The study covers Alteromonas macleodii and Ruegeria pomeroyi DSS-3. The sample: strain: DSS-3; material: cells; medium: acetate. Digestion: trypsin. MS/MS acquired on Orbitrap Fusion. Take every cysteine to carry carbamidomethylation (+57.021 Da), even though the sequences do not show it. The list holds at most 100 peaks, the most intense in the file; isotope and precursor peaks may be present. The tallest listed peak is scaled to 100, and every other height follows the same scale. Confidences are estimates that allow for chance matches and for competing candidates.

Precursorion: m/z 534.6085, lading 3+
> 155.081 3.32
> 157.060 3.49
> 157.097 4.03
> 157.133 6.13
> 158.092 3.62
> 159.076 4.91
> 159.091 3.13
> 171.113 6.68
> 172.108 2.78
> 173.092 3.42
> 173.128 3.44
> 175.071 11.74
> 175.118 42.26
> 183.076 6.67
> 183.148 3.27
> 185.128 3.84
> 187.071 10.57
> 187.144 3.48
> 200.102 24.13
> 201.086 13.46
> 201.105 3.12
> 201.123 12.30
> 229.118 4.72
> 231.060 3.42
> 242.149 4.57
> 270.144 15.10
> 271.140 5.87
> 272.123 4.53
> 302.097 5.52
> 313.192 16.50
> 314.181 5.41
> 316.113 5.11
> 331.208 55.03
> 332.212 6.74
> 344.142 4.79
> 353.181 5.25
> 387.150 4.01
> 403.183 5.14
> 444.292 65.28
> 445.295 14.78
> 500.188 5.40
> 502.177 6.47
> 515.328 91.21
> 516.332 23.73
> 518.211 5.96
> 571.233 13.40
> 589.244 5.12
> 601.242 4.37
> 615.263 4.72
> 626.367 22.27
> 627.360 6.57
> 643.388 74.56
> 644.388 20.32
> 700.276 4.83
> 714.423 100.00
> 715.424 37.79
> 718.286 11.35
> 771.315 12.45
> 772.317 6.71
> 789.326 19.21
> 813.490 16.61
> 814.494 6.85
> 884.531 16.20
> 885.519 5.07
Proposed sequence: SSLDDAEAVAQALGVR (0.99)
Monoisotopic mass: 1600.8057 Da; Precursor error: -1.2 ppm; Cleavages seen: 12 of 15; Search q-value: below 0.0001; Protein's organism: Ruegeria pomeroyi; Observed mass: 1600.804 Da
Peaks accounted for: 175.12 y1; 331.21 y3; 444.29 y4; 515.33 y5; 643.39 y6; 714.42 y7; 813.49 y8; 884.53 y9; 175.07 b2; 403.18 b4; 518.21 b5; 589.24 b6; 718.29 b7; 789.33 b8; 158.09 y1-NH3; 314.18 y3-NH3; 626.37 y6-NH3; 157.06 b2-H2O; 270.14 b3-H2O; 571.23 b6-H2O; 700.28 b7-H2O; 771.32 b8-H2O; 157.10 int GV; 157.13 int AL-CO; 159.08 int DA-CO; 171.11 int AV; 172.11 int AQ-CO; 173.09 int AE-CO; 173.13 int SL-CO; 183.08 int AE-H2O; 185.13 int AL; 187.07 int DA; 200.10 int AQ; 201.09 int AE; 201.12 int SL; 229.12 int LD; 231.06 int DD; 242.15 int AVA; 271.14 int AQA; 272.12 int AEA; 302.10 int DDA; 316.11 int DAE; 344.14 int LDD; 387.15 int DAEA; 201.11 int AQ iso1; 332.21 y3 iso1; 445.30 y4 iso1; 516.33 y5 iso1; 644.39 y6 iso1; 715.42 y7 iso1; 772.32 b8-H2O iso1; 814.49 y8 iso1